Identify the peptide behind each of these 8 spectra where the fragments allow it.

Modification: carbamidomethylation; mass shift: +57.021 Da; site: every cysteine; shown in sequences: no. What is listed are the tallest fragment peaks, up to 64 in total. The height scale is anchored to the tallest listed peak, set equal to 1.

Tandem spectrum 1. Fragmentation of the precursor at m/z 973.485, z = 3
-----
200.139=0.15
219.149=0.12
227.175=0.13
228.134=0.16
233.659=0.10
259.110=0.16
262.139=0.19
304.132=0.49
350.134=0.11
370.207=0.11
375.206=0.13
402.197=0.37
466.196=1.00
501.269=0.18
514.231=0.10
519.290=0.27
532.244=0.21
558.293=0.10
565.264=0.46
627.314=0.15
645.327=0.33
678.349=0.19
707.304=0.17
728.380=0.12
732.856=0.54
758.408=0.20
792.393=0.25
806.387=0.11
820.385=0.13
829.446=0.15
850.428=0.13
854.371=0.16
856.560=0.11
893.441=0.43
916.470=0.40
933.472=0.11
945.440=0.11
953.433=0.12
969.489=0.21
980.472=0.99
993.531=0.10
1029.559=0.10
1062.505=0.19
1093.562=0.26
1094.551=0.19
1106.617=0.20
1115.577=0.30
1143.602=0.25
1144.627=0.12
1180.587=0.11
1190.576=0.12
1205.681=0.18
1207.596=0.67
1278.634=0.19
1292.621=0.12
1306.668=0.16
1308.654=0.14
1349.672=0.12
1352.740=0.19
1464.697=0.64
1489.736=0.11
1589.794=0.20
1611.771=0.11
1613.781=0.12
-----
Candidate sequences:
* TAMVELINKDYADFVNLSTNLVGM(ox)DK isolated at M+1 (99%)
Formula: C127H205N31O43S2
Cleavages seen: 18 of 25
From protein: Conserved oligomeric Golgi complex subunit 2 (COG2, Q14746)
Position in protein: 58-83
Protein's organism: Homo sapiens
Measured neutral mass: 2917.433 Da (M+1 peak)
Annotation:
-----
200.139=0.15 "int. IN-CO"
219.149=0.12 "?"
227.175=0.13 "int. LI"
228.134=0.16 "int. IN"
233.659=0.10 "?"
259.110=0.16 "?"
262.139=0.19 "y2+"
304.132=0.49 "b3+"
350.134=0.11 "int. DYA"
370.207=0.11 "?"
375.206=0.13 "?"
402.197=0.37 "y4-CH4SO+"
466.196=1.00 "y4+"
501.269=0.18 "y5-CH4SO+"
514.231=0.10 "b5-H2O+"
519.290=0.27 "?"
532.244=0.21 "b5+"
558.293=0.10 "b10++"
565.264=0.46 "y5+"
627.314=0.15 "b6-H2O+"
645.327=0.33 "b6+"
678.349=0.19 "y6+"
707.304=0.17 "?"
728.380=0.12 "?"
732.856=0.54 "b13++"
758.408=0.20 "b7+"
792.393=0.25 "y7+"
806.387=0.11 "b14++"
820.385=0.13 "?"
829.446=0.15 "y8-CH4SO+"
850.428=0.13 "?"
854.371=0.16 "?"
856.560=0.11 "?"
893.441=0.43 "y8+"
916.470=0.40 "y9-CH4SO+"
933.472=0.11 "?"
945.440=0.11 "?"
953.433=0.12 "?"
969.489=0.21 "b17++"
980.472=0.99 "y9+"
993.531=0.10 "?"
1029.559=0.10 "y10-CH4SO+"
1062.505=0.19 "?"
1093.562=0.26 "y10+"
1094.551=0.19 "y10+ isotope"
1106.617=0.20 "?"
1115.577=0.30 "b10+"
1143.602=0.25 "y11-CH4SO+"
1144.627=0.12 "?"
1180.587=0.11 "?"
1190.576=0.12 "y11-NH3+"
1205.681=0.18 "?"
1207.596=0.67 "y11+"
1278.634=0.19 "b11+"
1292.621=0.12 "?"
1306.668=0.16 "y12+"
1308.654=0.14 "?"
1349.672=0.12 "b12+"
1352.740=0.19 "?"
1464.697=0.64 "b13+"
1489.736=0.11 "?"
1589.794=0.20 "?"
1611.771=0.11 "b14+"
1613.781=0.12 "?"
-----

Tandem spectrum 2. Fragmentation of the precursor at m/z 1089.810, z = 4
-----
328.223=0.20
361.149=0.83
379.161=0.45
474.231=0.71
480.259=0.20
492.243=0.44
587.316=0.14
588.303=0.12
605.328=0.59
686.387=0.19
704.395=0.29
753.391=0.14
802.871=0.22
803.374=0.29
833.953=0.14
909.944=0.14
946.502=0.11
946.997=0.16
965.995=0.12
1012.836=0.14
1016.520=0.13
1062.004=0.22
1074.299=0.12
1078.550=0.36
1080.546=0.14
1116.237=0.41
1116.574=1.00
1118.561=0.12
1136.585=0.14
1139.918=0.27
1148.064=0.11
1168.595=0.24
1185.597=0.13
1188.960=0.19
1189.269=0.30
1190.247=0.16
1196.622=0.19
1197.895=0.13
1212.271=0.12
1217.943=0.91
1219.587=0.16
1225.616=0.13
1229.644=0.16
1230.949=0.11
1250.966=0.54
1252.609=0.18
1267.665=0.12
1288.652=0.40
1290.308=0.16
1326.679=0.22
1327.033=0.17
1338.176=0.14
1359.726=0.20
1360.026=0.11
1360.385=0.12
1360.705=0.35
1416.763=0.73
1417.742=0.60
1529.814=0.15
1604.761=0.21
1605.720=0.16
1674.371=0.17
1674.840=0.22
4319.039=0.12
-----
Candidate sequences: no peptide assigned
Measured neutral mass: 4355.211 Da

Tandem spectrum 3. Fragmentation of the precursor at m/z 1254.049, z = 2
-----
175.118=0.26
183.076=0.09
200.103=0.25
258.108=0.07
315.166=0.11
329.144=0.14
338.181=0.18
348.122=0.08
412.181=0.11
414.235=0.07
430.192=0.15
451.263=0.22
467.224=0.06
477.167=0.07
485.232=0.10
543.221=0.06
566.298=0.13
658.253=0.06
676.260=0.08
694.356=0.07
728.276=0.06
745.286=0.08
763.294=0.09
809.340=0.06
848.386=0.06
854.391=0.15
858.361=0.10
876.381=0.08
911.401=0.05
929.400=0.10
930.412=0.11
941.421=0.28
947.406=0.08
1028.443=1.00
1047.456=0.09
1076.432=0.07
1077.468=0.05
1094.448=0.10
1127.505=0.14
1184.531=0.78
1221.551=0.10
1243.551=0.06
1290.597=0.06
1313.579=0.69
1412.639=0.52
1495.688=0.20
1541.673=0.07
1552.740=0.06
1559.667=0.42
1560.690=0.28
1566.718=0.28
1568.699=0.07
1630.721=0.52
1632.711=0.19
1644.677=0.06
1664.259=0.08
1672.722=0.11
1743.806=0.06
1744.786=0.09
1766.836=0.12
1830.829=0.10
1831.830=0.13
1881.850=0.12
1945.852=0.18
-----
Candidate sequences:
* AQETMDSLAM(ox)VEGVSSCQDLYR isolated at M+1 (99%)
Formula: C101H164N28O40S3
Cleavages seen: 20 of 21
From protein: Dynein axonemal assembly factor 5 (DNAAF5, Q86Y56)
Position in protein: 539-560
Protein's organism: Homo sapiens
Measured neutral mass: 2506.083 Da (M+1 peak)
Annotation:
-----
175.118=0.26 "y1+"
183.076=0.09 "b2-NH3+"
200.103=0.25 "b2+"
258.108=0.07 "int. QE"
315.166=0.11 "?"
329.144=0.14 "b3+"
338.181=0.18 "y2+"
348.122=0.08 "int. TMD"
412.181=0.11 "b4-H2O+"
414.235=0.07 "?"
430.192=0.15 "b4+"
451.263=0.22 "y3+"
467.224=0.06 "?"
477.167=0.07 "int. ETMD"
485.232=0.10 "?"
543.221=0.06 "b5-H2O+"
566.298=0.13 "y4+"
658.253=0.06 "b6-H2O+"
676.260=0.08 "b6+"
694.356=0.07 "y5+"
728.276=0.06 "?"
745.286=0.08 "b7-H2O+"
763.294=0.09 "b7+"
809.340=0.06 "?"
848.386=0.06 "a8+"
854.391=0.15 "y6+"
858.361=0.10 "b8-H2O+"
876.381=0.08 "b8+"
911.401=0.05 "?"
929.400=0.10 "b9-H2O+"
930.412=0.11 "b9-H2O+ isotope"
941.421=0.28 "y7+"
947.406=0.08 "b9+"
1028.443=1.00 "y8+"
1047.456=0.09 "?"
1076.432=0.07 "b10-H2O+"
1077.468=0.05 "?"
1094.448=0.10 "b10+"
1127.505=0.14 "y9+"
1184.531=0.78 "y10+"
1221.551=0.10 "precursor-CH4SO++"
1243.551=0.06 "?"
1290.597=0.06 "?"
1313.579=0.69 "y11+"
1412.639=0.52 "y12+"
1495.688=0.20 "y13-CH4SO+"
1541.673=0.07 "y13-H2O+"
1552.740=0.06 "?"
1559.667=0.42 "y13+"
1560.690=0.28 "y13+ isotope"
1566.718=0.28 "y14-CH4SO+"
1568.699=0.07 "?"
1630.721=0.52 "y14+"
1632.711=0.19 "?"
1644.677=0.06 "?"
1664.259=0.08 "?"
1672.722=0.11 "?"
1743.806=0.06 "y15+"
1744.786=0.09 "y15+ isotope"
1766.836=0.12 "y16-CH4SO+"
1830.829=0.10 "y16+"
1831.830=0.13 "y16+ isotope"
1881.850=0.12 "y17-CH4SO+"
1945.852=0.18 "y17+"
-----

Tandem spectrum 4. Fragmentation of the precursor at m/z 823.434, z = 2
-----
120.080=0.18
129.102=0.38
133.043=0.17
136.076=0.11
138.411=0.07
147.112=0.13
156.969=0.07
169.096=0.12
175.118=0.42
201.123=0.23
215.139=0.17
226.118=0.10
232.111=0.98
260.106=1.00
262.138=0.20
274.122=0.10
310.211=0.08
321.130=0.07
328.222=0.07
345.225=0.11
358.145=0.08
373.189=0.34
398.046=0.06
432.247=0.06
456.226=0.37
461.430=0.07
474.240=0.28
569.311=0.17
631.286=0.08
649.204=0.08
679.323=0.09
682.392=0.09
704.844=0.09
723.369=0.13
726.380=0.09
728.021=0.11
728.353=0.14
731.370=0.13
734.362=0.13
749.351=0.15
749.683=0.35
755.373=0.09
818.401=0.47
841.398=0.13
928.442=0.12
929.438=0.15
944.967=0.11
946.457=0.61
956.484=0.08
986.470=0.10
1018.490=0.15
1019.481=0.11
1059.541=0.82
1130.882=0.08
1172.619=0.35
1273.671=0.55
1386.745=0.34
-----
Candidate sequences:
* CVLTLLQSEEQAVR (99%)
Formula: C69H120N20O24S
Cleavages seen: 9 of 13
From protein: tRNA (32-2'-O)-methyltransferase regulator THADA (THADA, Q6YHU6)
Position in protein: 1732-1745
Protein's organism: Homo sapiens
Measured neutral mass: 1644.853 Da
Annotation:
-----
120.080=0.18 "?"
129.102=0.38 "?"
133.043=0.17 "a1+"
136.076=0.11 "?"
138.411=0.07 "?"
147.112=0.13 "?"
156.969=0.07 "?"
169.096=0.12 "?"
175.118=0.42 "y1+"
201.123=0.23 "?"
215.139=0.17 "int. LT"
226.118=0.10 "?"
232.111=0.98 "a2+"
260.106=1.00 "b2+"
262.138=0.20 "?"
274.122=0.10 "?"
310.211=0.08 "int. LTL-H2O"
321.130=0.07 "?"
328.222=0.07 "int. LTL"
345.225=0.11 "y3+"
358.145=0.08 "?"
373.189=0.34 "b3+"
398.046=0.06 "?"
432.247=0.06 "?"
456.226=0.37 "b4-H2O+"
461.430=0.07 "?"
474.240=0.28 "b4+"
569.311=0.17 "b5-H2O+"
631.286=0.08 "?"
649.204=0.08 "?"
679.323=0.09 "?"
682.392=0.09 "b6-H2O+"
704.844=0.09 "?"
723.369=0.13 "?"
726.380=0.09 "?"
728.021=0.11 "?"
728.353=0.14 "?"
731.370=0.13 "y6+"
734.362=0.13 "?"
749.351=0.15 "?"
749.683=0.35 "?"
755.373=0.09 "?"
818.401=0.47 "y7+"
841.398=0.13 "?"
928.442=0.12 "y8-H2O+"
929.438=0.15 "y8-NH3+"
944.967=0.11 "?"
946.457=0.61 "y8+"
956.484=0.08 "?"
986.470=0.10 "?"
1018.490=0.15 "?"
1019.481=0.11 "?"
1059.541=0.82 "y9+"
1130.882=0.08 "?"
1172.619=0.35 "y10+"
1273.671=0.55 "y11+"
1386.745=0.34 "y12+"
-----

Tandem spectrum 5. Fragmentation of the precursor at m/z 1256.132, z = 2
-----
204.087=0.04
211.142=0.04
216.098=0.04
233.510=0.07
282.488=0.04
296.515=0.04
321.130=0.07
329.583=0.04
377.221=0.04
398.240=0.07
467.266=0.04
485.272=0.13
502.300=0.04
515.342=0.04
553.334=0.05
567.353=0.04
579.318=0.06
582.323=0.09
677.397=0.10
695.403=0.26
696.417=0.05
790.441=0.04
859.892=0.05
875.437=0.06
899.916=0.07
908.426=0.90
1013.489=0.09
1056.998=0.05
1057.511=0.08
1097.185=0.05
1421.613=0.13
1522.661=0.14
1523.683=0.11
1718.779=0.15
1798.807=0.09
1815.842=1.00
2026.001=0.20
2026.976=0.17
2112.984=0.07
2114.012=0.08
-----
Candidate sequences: no reliable match
Measured neutral mass: 2510.249 Da

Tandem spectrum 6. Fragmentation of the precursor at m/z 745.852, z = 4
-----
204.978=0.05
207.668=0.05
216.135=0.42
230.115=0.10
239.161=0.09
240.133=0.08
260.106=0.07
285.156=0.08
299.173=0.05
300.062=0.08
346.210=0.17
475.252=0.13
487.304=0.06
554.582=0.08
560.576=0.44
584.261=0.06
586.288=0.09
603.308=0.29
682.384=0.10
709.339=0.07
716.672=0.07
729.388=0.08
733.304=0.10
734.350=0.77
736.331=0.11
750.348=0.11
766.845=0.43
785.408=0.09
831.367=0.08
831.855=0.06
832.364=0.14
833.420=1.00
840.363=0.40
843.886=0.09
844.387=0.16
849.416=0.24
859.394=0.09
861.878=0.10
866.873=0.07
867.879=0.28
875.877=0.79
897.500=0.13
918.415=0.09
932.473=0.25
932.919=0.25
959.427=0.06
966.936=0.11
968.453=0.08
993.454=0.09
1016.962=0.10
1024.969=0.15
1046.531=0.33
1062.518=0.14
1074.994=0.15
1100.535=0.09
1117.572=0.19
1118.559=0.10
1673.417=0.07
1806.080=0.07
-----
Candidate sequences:
* SKPDKDLLM(ox)EEDDM(ox)ALANVVMQEAQK (99%)
Formula: C123H206N32O47S3
Cleavages seen: 14 of 25
From protein: Condensin-2 complex subunit D3 (NCAPD3, P42695)
Position in protein: 1161-1186
Protein's organism: Homo sapiens
Measured neutral mass: 2979.379 Da
Annotation:
-----
204.978=0.05 "?"
207.668=0.05 "?"
216.135=0.42 "b2+"
230.115=0.10 "?"
239.161=0.09 "?"
240.133=0.08 "?"
260.106=0.07 "int. MQ"
285.156=0.08 "int. ANV"
299.173=0.05 "int. LAN"
300.062=0.08 "?"
346.210=0.17 "y3+"
475.252=0.13 "y4+"
487.304=0.06 "?"
554.582=0.08 "?"
560.576=0.44 "b14+++"
584.261=0.06 "b15+++"
586.288=0.09 "y5-NH3+"
603.308=0.29 "y5+"
682.384=0.10 "int. PDKDLL"
709.339=0.07 "b12++"
716.672=0.07 "b19+++"
729.388=0.08 "?"
733.304=0.10 "?"
734.350=0.77 "y6+"
736.331=0.11 "?"
750.348=0.11 "?"
766.845=0.43 "b13++"
785.408=0.09 "?"
831.367=0.08 "b14-H2O++"
831.855=0.06 "b14-NH3++"
832.364=0.14 "?"
833.420=1.00 "y7+"
840.363=0.40 "b14++"
843.886=0.09 "?"
844.387=0.16 "?"
849.416=0.24 "?"
859.394=0.09 "?"
861.878=0.10 "?"
866.873=0.07 "b15-H2O++"
867.879=0.28 "?"
875.877=0.79 "b15++"
897.500=0.13 "b8+"
918.415=0.09 "?"
932.473=0.25 "?"
932.919=0.25 "?"
959.427=0.06 "b17-NH3++"
966.936=0.11 "?"
968.453=0.08 "?"
993.454=0.09 "?"
1016.962=0.10 "?"
1024.969=0.15 "b18++"
1046.531=0.33 "y9+"
1062.518=0.14 "?"
1074.994=0.15 "?"
1100.535=0.09 "y10-NH3+"
1117.572=0.19 "y10+"
1118.559=0.10 "y10+ isotope"
1673.417=0.07 "?"
1806.080=0.07 "?"
-----

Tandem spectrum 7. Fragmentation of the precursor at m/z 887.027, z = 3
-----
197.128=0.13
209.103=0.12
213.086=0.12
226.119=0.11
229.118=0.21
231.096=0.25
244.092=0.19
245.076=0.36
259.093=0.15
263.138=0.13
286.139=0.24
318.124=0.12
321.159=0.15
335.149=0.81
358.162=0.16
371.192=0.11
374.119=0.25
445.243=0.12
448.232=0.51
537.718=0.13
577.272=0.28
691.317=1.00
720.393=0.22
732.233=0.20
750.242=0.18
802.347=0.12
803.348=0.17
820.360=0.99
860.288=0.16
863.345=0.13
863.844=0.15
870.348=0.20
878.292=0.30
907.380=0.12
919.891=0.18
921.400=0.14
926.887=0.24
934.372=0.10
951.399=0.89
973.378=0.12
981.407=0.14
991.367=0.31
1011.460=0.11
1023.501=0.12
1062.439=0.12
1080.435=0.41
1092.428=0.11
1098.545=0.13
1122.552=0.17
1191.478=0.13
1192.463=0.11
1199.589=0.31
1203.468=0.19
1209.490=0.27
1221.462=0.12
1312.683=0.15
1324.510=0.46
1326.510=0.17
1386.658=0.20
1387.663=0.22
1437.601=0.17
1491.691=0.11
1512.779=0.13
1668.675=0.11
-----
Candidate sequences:
* SSSDDEEQLTELDEEMENEICR isolated at M+1 (99%)
Formula: C103H164N28O50S2
Cleavages seen: 14 of 21
From protein: Protein SAAL1 (SAAL1, Q96ER3)
Position in protein: 54-75
Protein's organism: Homo sapiens
Measured neutral mass: 2658.059 Da (M+1 peak)
Annotation:
-----
197.128=0.13 "?"
209.103=0.12 "?"
213.086=0.12 "int. TE-H2O"
226.119=0.11 "?"
229.118=0.21 "int. LD"
231.096=0.25 "int. TE"
244.092=0.19 "b3-H2O+"
245.076=0.36 "int. DE"
259.093=0.15 "int. EE"
263.138=0.13 "?"
286.139=0.24 "?"
318.124=0.12 "y2-NH3+"
321.159=0.15 "?"
335.149=0.81 "y2+"
358.162=0.16 "int. ELD"
371.192=0.11 "int. EQL"
374.119=0.25 "int. DEE"
445.243=0.12 "?"
448.232=0.51 "y3+"
537.718=0.13 "?"
577.272=0.28 "y4+"
691.317=1.00 "y5+"
720.393=0.22 "?"
732.233=0.20 "b7-H2O+"
750.242=0.18 "b7+"
802.347=0.12 "y6-H2O+"
803.348=0.17 "y6-H2O+ isotope"
820.360=0.99 "y6+"
860.288=0.16 "b8-H2O+"
863.345=0.13 "?"
863.844=0.15 "?"
870.348=0.20 "?"
878.292=0.30 "b8+"
907.380=0.12 "?"
919.891=0.18 "?"
921.400=0.14 "?"
926.887=0.24 "?"
934.372=0.10 "y7-NH3+"
951.399=0.89 "y7+"
973.378=0.12 "b9-H2O+"
981.407=0.14 "?"
991.367=0.31 "b9+"
1011.460=0.11 "?"
1023.501=0.12 "?"
1062.439=0.12 "y8-H2O+"
1080.435=0.41 "y8+"
1092.428=0.11 "b10+"
1098.545=0.13 "?"
1122.552=0.17 "?"
1191.478=0.13 "y9-H2O+"
1192.463=0.11 "y9-NH3+"
1199.589=0.31 "?"
1203.468=0.19 "b11-H2O+"
1209.490=0.27 "y9+"
1221.462=0.12 "b11+"
1312.683=0.15 "?"
1324.510=0.46 "y10+"
1326.510=0.17 "?"
1386.658=0.20 "?"
1387.663=0.22 "?"
1437.601=0.17 "y11+"
1491.691=0.11 "?"
1512.779=0.13 "?"
1668.675=0.11 "?"
-----

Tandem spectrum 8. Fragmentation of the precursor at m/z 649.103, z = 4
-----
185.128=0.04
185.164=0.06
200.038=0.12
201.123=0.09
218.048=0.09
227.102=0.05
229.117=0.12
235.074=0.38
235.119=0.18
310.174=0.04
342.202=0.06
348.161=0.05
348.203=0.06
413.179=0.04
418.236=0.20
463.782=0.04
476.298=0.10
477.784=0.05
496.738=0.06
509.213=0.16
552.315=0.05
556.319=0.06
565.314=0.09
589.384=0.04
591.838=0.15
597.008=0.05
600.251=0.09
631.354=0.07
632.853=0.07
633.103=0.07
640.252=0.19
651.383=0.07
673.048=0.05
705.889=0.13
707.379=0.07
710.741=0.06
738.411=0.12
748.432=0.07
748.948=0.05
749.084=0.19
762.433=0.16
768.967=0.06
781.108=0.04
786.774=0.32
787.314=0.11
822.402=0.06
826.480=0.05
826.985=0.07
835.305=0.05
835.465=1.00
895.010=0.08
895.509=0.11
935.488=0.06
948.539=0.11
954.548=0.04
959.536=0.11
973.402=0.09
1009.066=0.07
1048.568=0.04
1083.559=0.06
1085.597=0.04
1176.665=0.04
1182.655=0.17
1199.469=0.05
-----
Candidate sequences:
* SM(ox)LDIVEHDLLKPHLPSVTYLR isolated at M+1 (99%)
Formula: C117H190N30O34S
Cleavages seen: 15 of 21
From protein: TATA-binding protein-associated factor 172 (BTAF1, O14981)
Position in protein: 1655-1676
Protein's organism: Homo sapiens
Measured neutral mass: 2592.383 Da (M+1 peak)
Annotation:
-----
185.128=0.04 "?"
185.164=0.06 "?"
200.038=0.12 "?"
201.123=0.09 "int. VT"
218.048=0.09 "?"
227.102=0.05 "?"
229.117=0.12 "int. LD"
235.074=0.38 "b2+"
235.119=0.18 "int. PH"
310.174=0.04 "?"
342.202=0.06 "int. LDI"
348.161=0.05 "b3+"
348.203=0.06 "int. PHL"
413.179=0.04 "?"
418.236=0.20 "y7++"
463.782=0.04 "?"
476.298=0.10 "int. LKPH"
477.784=0.05 "?"
496.738=0.06 "?"
509.213=0.16 "?"
552.315=0.05 "y4+"
556.319=0.06 "?"
565.314=0.09 "?"
589.384=0.04 "?"
591.838=0.15 "y10++"
597.008=0.05 "y15+++"
600.251=0.09 "?"
631.354=0.07 "int. PHLPSV"
632.853=0.07 "precursor-CH4SO++++"
633.103=0.07 "precursor-CH4SO++++ isotope"
640.252=0.19 "?"
651.383=0.07 "y5+"
673.048=0.05 "y17+++"
705.889=0.13 "?"
707.379=0.07 "?"
710.741=0.06 "y18+++"
738.411=0.12 "y6+"
748.432=0.07 "?"
748.948=0.05 "?"
749.084=0.19 "y19+++"
762.433=0.16 "?"
768.967=0.06 "y13++"
781.108=0.04 "?"
786.774=0.32 "y20+++"
787.314=0.11 "?"
822.402=0.06 "?"
826.480=0.05 "y14++"
826.985=0.07 "y14++ isotope"
835.305=0.05 "?"
835.465=1.00 "y7+"
895.010=0.08 "y15++"
895.509=0.11 "y15++ isotope"
935.488=0.06 "?"
948.539=0.11 "y8+"
954.548=0.04 "?"
959.536=0.11 "y16++"
973.402=0.09 "?"
1009.066=0.07 "y17++"
1048.568=0.04 "?"
1083.559=0.06 "?"
1085.597=0.04 "y9+"
1176.665=0.04 "?"
1182.655=0.17 "y10+"
1199.469=0.05 "?"
-----

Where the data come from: Sample organism: Homo sapiens. The instrument used was Q Exactive.